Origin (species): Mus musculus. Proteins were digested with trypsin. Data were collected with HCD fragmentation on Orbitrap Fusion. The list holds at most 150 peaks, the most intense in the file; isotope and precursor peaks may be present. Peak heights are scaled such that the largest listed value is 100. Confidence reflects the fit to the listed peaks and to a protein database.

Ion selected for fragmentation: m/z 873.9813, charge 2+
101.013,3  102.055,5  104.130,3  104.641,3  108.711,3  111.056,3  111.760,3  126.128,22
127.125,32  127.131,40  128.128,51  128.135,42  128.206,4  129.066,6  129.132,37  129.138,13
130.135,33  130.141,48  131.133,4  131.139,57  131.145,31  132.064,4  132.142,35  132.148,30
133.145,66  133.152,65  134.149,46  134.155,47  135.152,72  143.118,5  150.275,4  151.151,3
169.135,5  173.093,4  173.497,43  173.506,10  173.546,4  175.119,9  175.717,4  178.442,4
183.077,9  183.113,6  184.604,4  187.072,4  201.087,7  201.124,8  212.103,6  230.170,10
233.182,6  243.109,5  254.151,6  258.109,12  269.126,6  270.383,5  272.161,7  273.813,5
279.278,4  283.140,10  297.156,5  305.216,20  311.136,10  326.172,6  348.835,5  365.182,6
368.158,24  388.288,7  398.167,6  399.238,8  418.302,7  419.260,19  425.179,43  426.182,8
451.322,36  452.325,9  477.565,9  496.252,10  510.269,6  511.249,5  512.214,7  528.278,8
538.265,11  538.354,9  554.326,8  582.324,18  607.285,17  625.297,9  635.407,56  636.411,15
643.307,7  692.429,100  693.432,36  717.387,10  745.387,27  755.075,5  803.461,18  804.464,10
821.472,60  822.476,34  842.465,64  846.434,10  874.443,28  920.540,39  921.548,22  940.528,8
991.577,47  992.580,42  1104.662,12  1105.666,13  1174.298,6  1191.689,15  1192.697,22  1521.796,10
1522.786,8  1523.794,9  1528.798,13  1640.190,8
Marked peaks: [(451.322, "y(1)"), (538.354, "y(2)"), (635.407, "y(3)"), (692.429, "y(4)"), (821.472, "y(5)"), (920.540, "y(6)"), (991.577, "y(7)"), (1104.662, "y(8)"), (1191.689, "y(9)"), (201.087, "b(2)"), (258.109, "b(3)"), (643.307, "b(8)"), (803.461, "y(5)-H2O"), (183.077, "b(2)-H2O"), (311.136, "b(4)-H2O"), (368.158, "b(5)-H2O"), (425.179, "b(6)-H2O"), (538.265, "b(7)-H2O"), (625.297, "b(8)-H2O"), (102.055, "a(1)"), (173.093, "a(2)"), (129.066, "internal-AG"), (183.113, "internal-LS-H2O"), (187.072, "internal-EG"), (201.124, "internal-LS"), (243.109, "internal-GAGG"), (254.151, "internal-SIA-H2O"), (272.161, "internal-SIA"), (305.216, "cleaved tag"), (126.128, "reporter ion"), (127.125, "reporter ion"), (127.131, "reporter ion"), (128.128, "reporter ion"), (128.135, "reporter ion"), (129.132, "reporter ion"), (129.138, "reporter ion"), (130.135, "reporter ion"), (130.141, "reporter ion"), (131.133, "reporter ion"), (131.139, "reporter ion"), (131.145, "reporter ion"), (132.142, "reporter ion"), (132.148, "reporter ion"), (133.145, "reporter ion"), (133.152, "reporter ion"), (134.149, "reporter ion"), (134.155, "reporter ion"), (135.152, "reporter ion"), (426.182, "b(6)-H2O iso1"), (452.325, "y(1) iso1"), (636.411, "y(3) iso1"), (693.432, "y(4) iso1"), (804.464, "y(5)-H2O iso1"), (822.476, "y(5) iso1"), (921.548, "y(6) iso1"), (992.580, "y(7) iso1"), (1105.666, "y(8) iso1"), (1192.697, "y(9) iso1")]
Rank 1: EAGAGGLSIAVEGPSK[TMTpro]
Confidence: very high, 99%
Modified residues: a TMTpro tag on K16 | Elemental formula: C69[13C]7H128N18[15N]2O26 | Monoisotopic mass: 1745.9484 Da | Precursor error: -0.2 ppm | Explained intensity: 75% | Order taken from the database: E1-A2, A4-L7